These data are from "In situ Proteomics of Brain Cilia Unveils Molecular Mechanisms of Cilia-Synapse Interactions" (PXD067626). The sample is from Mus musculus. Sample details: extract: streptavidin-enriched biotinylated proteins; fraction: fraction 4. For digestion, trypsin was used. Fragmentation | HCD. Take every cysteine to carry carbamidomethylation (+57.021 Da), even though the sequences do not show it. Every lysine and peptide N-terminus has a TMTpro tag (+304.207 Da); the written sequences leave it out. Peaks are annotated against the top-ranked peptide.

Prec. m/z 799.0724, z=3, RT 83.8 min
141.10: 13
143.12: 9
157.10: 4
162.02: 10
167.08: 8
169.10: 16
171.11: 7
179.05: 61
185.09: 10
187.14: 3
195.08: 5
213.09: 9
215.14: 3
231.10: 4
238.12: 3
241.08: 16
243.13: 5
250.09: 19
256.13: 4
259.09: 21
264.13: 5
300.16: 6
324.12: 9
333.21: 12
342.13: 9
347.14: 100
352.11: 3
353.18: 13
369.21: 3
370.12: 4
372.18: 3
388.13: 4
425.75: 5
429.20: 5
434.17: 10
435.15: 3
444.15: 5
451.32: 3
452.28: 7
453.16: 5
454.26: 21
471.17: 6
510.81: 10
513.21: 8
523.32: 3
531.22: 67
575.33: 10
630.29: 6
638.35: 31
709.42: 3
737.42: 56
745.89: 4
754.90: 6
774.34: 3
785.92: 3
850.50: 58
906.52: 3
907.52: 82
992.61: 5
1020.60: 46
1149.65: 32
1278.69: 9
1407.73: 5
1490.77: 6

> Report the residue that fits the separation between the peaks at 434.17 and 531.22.
Here the gap is 97.05, a match for proline (P) with its residue mass of 97.05.

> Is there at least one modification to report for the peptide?
Negative.

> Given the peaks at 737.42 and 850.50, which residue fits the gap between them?
Gap of 113.08 observed, consistent with residue mass 113.08 for leucine or isoleucine (L/I).

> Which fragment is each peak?
141.10  PA-CO internal
143.12  LG-CO internal
157.10  PS-CO internal
167.08  PS-H2O internal
169.10  PA internal
171.11  LG internal
179.05  y1+
185.09  PS internal
187.14  TL-CO internal
213.09  ET-H2O internal
215.14  TL internal
231.10  ET internal
238.12  SPA-H2O internal
241.08  EE-H2O internal
243.13  LE internal
250.09  y2+
256.13  SPA internal
259.09  EE internal
300.16  GLE internal
347.14  y3+
353.18  PSPA internal
370.12  EEE-H2O internal
372.18  LEE internal
388.13  EEE internal
429.20  GLEE internal
434.17  y4+
452.28  b1+
513.21  y5-H2O+
523.32  b2+
531.22  y5+
630.29  y6+
638.35  b3+
709.42  a4+
737.42  b4+
774.34  y8+
850.50  b5+
907.52  b6+
992.61  a7+
1020.60  b7+
1149.65  b8+
1278.69  b9+
1407.73  b10+
1490.77  b11-H2O+

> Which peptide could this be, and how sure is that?
FADVLGLEEETLGSVPSPAC (prob. 99%)

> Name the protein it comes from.
Ubiquitin carboxyl-terminal hydrolase isozyme L1 (Uchl1, Q9R0P9), residues 28 to 47.